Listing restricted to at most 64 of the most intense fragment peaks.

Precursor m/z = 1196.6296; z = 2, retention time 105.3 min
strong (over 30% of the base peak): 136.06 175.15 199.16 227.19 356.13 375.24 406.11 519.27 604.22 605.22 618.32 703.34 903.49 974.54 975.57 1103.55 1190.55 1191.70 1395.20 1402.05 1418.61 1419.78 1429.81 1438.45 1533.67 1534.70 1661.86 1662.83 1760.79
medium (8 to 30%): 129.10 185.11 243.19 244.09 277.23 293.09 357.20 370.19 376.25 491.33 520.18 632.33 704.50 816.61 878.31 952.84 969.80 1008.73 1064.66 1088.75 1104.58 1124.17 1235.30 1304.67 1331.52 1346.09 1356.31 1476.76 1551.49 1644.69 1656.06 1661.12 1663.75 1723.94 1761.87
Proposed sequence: IIEYLVQDDLSEASLVTQSLR
Confidence in the match: 99%
Precursor error: -3.6 ppm
Share of listed intensity explained: 57%
Backbone bonds with an ion: 14 of 20
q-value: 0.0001
Residues whose order the peaks leave open: D8-L10, E12-A13, T17-Q18, S19-L20
Peak assignments: 136.06 (Y immonium), 175.15 (y1+), 199.16 (a2+), 227.19 (b2+), 356.13 (b3+), 375.24 (y3+), 491.33 (a4+), 519.27 (b4+), 520.18 (b4+ iso1), 604.22 (y5+), 605.22 (y5+ iso1), 632.33 (b5+), 703.34 (y6+), 704.50 (y6+ iso1), 816.61 (y7+), 903.49 (y8+), 974.54 (y9+ or b8+), 1103.55 (y10+), 1104.58 (y10+ iso1), 1190.55 (y11+), 1191.70 (y11+ iso1), 1418.61 (y13+ or b12+), 1533.67 (y14+), 1534.70 (y14+ iso1), 1644.69 (y15-NH3+), 1661.86 (y15+), 1662.83 (y15+ iso1), 1760.79 (y16+), 1761.87 (y16+ iso1)

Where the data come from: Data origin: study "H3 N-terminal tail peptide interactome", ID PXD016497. The sample was taken from Xenopus laevis. Sample details: material: egg extract; extract: biotinylated H3.3 N-terminal tail peptide pull-down, streptavidin beads. The digesting enzyme was trypsin. Instrument: Orbitrap Fusion (fragmentation by HCD). Fragment tolerance: 0.5 m/z.